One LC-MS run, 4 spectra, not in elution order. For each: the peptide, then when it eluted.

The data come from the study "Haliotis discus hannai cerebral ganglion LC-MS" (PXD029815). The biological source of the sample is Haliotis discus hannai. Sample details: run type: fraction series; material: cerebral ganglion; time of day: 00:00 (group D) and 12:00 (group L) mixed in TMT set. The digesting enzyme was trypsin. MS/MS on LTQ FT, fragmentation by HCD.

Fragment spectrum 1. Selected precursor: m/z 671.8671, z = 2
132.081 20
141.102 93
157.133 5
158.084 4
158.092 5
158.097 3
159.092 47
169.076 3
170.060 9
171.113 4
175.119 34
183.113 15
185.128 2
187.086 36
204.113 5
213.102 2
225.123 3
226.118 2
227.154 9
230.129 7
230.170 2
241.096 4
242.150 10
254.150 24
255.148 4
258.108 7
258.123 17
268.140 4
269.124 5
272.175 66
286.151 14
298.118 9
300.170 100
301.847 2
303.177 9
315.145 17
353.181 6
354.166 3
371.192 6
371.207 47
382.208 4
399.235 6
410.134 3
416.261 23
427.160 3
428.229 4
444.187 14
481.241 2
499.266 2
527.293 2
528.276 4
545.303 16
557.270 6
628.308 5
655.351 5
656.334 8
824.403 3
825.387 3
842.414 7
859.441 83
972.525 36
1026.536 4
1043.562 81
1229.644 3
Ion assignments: [(175.119, "y1 +R"), (303.177, "y2 +Q"), (416.261, "y3 +L"), (545.303, "y4 +E"), (859.441, "y6 +WQ"), (972.525, "y7 +I"), (1043.562, "y8 +A"), (1229.644, "y9 +W"), (300.170, "b2 +LW"), (371.207, "b3 +A"), (158.092, "y1-NH3"), (286.151, "y2-NH3"), (399.235, "y3-NH3"), (527.293, "y4-H2O"), (528.276, "y4-NH3"), (655.351, "y5-H2O"), (656.334, "y5-NH3"), (842.414, "y6-NH3"), (1026.536, "y8-NH3"), (272.175, "a2"), (157.133, "AI-CO internal"), (185.128, "AI internal"), (230.129, "WA-CO internal"), (242.150, "LQ internal"), (258.108, "QE internal"), (258.123, "WA internal"), (315.145, "WQ internal"), (353.181, "QEL-H2O internal"), (371.192, "QEL internal"), (428.229, "IWQ internal"), (444.187, "WQE internal"), (499.266, "AIWQ internal"), (557.270, "IWQE internal"), (159.092, "immonium W")]
Candidates:
* LWAIWQELQR	99%
RT: 88.1 min

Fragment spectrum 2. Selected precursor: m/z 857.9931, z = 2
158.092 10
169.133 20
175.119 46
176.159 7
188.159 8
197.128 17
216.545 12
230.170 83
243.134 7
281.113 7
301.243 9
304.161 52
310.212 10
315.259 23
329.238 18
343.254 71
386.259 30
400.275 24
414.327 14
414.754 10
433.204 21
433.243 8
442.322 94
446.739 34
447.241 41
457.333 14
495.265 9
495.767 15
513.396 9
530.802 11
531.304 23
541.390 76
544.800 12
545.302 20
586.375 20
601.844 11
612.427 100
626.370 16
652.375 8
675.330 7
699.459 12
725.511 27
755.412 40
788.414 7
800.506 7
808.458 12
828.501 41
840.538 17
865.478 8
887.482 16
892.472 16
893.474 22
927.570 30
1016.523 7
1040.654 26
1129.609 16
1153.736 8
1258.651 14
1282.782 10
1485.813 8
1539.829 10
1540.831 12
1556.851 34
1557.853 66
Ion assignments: [(175.119, "y1 +R"), (304.161, "y2 +E"), (433.204, "y3 +E"), (675.330, "y5 +LE"), (788.414, "y6 +L"), (887.482, "y7 +V"), (1016.523, "y8 +E"), (1129.609, "y9 +L"), (1258.651, "y10 +E"), (808.458, "y11 2+ +K[TMT6plex]"), (457.333, "b2 +VK[TMT6plex]"), (586.375, "b3 +E"), (699.459, "b4 +L"), (828.501, "b5 +E"), (927.570, "b6 +V"), (1040.654, "b7 +L"), (1153.736, "b8 +L"), (1282.782, "b9 +E"), (158.092, "y1-NH3"), (800.506, "a5"), (230.170, "tag ion")]
Candidates:
* VK[TMT6plex]ELEVLLEEER	99%
RT: 57.9 min

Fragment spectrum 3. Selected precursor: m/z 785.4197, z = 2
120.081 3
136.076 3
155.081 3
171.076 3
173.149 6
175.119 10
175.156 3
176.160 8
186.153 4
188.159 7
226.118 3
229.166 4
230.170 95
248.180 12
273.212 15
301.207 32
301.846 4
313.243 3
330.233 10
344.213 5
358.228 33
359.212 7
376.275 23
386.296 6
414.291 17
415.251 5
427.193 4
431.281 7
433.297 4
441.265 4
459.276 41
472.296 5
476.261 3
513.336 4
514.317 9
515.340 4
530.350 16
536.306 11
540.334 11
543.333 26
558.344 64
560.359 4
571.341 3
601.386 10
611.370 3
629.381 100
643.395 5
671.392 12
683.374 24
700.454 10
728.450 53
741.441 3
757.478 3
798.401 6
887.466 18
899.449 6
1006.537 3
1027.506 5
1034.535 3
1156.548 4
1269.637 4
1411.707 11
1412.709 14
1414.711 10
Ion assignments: [(376.275, "y1 +K[TMT6plex]"), (536.306, "y2 +C[Carbamidomethyl]"), (683.374, "y3 +F"), (798.401, "y4 +D"), (899.449, "y5 +T"), (1027.506, "y6 +Q"), (1156.548, "y7 +E"), (1269.637, "y8 +L"), (301.207, "b1 +[TMT6plex]-A"), (414.291, "b2 +L"), (543.333, "b3 +E"), (671.392, "b4 +Q"), (887.466, "b6 +TD"), (1034.535, "b7 +F"), (273.212, "a1"), (386.296, "a2"), (515.340, "a3"), (643.395, "a4"), (1006.537, "a7"), (120.081, "immonium F"), (230.170, "tag ion")]
Candidates:
* [TMT6plex]-ALEQTDFC[Carbamidomethyl]K[TMT6plex]	99%
RT: 41.4 min

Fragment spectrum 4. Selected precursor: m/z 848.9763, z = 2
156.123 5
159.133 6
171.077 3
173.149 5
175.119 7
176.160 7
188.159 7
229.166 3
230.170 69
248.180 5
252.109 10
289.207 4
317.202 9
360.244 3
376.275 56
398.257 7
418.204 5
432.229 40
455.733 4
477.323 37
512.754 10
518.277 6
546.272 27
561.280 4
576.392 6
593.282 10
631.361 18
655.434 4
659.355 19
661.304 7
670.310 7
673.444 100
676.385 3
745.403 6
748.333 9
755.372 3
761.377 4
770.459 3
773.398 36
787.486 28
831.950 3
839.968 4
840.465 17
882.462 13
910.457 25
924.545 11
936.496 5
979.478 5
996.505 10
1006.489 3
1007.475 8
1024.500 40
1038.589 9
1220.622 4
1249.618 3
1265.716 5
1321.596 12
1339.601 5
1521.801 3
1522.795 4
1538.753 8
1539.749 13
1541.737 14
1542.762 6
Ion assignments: [(376.275, "y1 +K[TMT6plex]"), (477.323, "y2 +T"), (576.392, "y3 +V"), (673.444, "y4 +P"), (787.486, "y5 +N"), (924.545, "y6 +H"), (1038.589, "y7 +N"), (1265.716, "y9 +NI"), (317.202, "b1 +[TMT6plex]-S"), (432.229, "b2 +D"), (546.272, "b3 +N"), (659.355, "b4 +I"), (773.398, "b5 +N"), (910.457, "b6 +H"), (455.733, "b6 2+"), (1024.500, "b7 +N"), (512.754, "b7 2+"), (561.280, "b8 2+ +P"), (1220.622, "b9 +V"), (655.434, "y4-H2O"), (770.459, "y5-NH3"), (1006.489, "b7-H2O"), (1007.475, "b7-NH3"), (289.207, "a1"), (518.277, "a3"), (631.361, "a4"), (745.403, "a5"), (882.462, "a6"), (996.505, "a7"), (839.968, "prec-H2O 2+"), (840.465, "prec-NH3 2+"), (252.109, "NH internal"), (230.170, "tag ion")]
Candidates:
* [TMT6plex]-SDNINHNPVTK[TMT6plex]	99%
RT: 16.0 min